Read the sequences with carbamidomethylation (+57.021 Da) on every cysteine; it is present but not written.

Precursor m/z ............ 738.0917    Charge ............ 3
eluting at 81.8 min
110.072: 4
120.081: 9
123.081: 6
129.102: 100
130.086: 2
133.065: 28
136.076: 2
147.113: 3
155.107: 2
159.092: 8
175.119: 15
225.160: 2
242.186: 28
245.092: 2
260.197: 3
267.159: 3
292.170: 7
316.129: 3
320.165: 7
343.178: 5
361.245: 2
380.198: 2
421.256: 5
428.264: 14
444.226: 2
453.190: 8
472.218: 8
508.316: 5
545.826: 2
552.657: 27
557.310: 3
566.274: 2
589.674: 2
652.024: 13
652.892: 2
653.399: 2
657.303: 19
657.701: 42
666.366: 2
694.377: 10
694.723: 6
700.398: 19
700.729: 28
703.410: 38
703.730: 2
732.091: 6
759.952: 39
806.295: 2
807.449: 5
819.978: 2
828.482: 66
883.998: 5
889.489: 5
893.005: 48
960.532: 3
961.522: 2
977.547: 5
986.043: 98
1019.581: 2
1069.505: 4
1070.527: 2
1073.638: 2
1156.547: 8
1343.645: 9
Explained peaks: 986.043 (y16 2+), 828.482 (y14 2+), 893.005 (y15 2+), 657.701 (y16 3+), 759.952 (y13 2+), 703.410 (y12 2+), 700.729 (y17 3+ 13C), 242.186 (b2), 700.398 (y17 3+), 175.119 (y1), 428.264 (b3), 120.081 (Imm-F), 159.092 (Imm-W), 453.190 (internal WEH), 732.091 (precursor-H2O 3+), 977.547 (y8), 807.449 (b6), 883.998 (y15-H2O 2+), 421.256 (y3), 889.489 (y7-NH3), 110.072 (Imm-H), 960.532 (y8-NH3), 557.310 (b4), 316.129 (internal WE), 819.978 (y14-NH3 2+), 1019.581 (b17 2+), 566.274 (internal WEHI), 225.160 (b2-NH3), 961.522 (b16-NH3 2+), 653.399 (y11 2+ 13C), 545.826 (y9 2+), 444.226 (internal KWE), 652.892 (y11 2+)
Best candidate: LKWEHITTLIASLREFVR - very strong, 99%
Share of listed intensity explained: 64%
Precursor neutral mass: 2211.253 Da

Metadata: The sample was sourced from Homo sapiens. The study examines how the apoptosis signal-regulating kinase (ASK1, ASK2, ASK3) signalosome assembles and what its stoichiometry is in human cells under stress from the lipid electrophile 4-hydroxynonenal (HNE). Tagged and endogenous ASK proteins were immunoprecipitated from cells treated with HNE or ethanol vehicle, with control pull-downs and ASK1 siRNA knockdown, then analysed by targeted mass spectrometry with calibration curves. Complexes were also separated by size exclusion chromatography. The sample: tag: FLAG. Protease for the digest: trypsin. For these spectra the fragmentation method was HCD.